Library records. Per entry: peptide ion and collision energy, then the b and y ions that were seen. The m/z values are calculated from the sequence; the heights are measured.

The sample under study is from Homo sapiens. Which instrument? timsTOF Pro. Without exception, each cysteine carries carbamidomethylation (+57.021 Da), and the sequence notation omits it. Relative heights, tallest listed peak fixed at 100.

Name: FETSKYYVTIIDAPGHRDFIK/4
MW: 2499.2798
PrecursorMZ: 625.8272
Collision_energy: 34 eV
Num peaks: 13
378.166 50 b3
436.741 100 y7 2+
520.785 60 y9 2+
578.299 65 y10 2+
634.841 90 y11 2+
691.383 100 y12 2+
741.907 58 y13 2+
756.356 55 b6
919.420 83 b7
969.526 41 y8
1040.564 69 y9
1119.536 66 b9
1268.675 25 y11

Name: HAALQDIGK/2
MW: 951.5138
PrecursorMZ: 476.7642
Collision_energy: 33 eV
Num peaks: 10
209.103 37 b2
280.140 67 b3
393.224 66 b4
432.245 12 y4
521.283 65 b5
560.304 76 y5
636.310 100 b6
673.388 24 y6
744.425 50 y7
815.462 38 y8

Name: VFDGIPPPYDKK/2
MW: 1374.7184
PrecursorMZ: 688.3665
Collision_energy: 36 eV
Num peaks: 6
390.235 71 y3
419.193 57 b4
650.351 49 y5
747.404 37 y6
844.456 100 y7
1129.589 66 y10

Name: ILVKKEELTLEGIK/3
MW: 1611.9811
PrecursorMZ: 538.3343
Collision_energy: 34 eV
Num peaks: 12
317.218 28 y3
387.242 34 y7 2+
446.261 59 y4
559.345 76 y5
580.332 100 y10 2+
644.380 36 y11 2+
660.393 84 y6
693.914 92 y12 2+
750.456 92 y13 2+
773.477 79 y7
840.519 86 b7
1031.562 22 y9